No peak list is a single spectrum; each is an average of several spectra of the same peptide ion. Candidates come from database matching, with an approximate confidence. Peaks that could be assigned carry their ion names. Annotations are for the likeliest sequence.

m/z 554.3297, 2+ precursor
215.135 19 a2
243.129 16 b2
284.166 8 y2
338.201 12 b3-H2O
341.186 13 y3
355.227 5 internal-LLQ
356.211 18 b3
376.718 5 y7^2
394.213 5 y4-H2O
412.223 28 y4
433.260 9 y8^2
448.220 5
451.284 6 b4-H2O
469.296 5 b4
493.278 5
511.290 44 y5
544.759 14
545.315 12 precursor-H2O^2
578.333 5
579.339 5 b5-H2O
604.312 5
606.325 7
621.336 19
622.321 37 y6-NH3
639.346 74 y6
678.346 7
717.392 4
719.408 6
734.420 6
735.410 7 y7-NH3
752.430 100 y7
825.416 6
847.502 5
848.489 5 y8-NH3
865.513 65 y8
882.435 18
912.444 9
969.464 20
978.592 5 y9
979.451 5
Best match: ELLLQVAGHK (high)
Modified residues: none
Elemental formula: C50H86N14O14
Theoretical neutral mass: 1106.6448 Da
Matched intensity: 77%

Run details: The sample was sourced from Zea mays. Ions fragmented via CID.